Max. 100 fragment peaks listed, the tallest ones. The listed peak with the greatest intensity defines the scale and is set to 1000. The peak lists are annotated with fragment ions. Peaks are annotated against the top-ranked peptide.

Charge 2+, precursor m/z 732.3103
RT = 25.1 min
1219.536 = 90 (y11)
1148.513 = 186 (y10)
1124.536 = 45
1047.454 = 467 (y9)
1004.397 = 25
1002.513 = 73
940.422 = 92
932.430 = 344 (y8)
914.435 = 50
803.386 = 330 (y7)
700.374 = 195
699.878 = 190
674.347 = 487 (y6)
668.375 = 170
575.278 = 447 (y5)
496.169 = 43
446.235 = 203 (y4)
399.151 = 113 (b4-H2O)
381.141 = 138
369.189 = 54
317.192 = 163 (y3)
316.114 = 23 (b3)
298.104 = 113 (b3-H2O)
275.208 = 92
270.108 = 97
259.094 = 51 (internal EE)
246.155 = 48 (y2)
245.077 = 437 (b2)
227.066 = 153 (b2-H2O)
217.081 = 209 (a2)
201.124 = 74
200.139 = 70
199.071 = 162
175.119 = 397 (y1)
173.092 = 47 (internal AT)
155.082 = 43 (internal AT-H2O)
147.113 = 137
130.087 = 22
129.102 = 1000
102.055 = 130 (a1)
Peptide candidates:
* EDATDEEVEEAAR 99%
Mass error: +0.1 ppm; Matched intensity: 62%; Source protein: p-glycoprotein (LMXM_33_0990, E9B4S1); Protein positions: 1198-1210; Measured neutral mass: 1462.606 Da

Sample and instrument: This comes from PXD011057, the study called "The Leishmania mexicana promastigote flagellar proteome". Sample organism: Leishmania mexicana MHOM/GT/2001/U1103. Digested with trypsin. Data acquired on Q Exactive.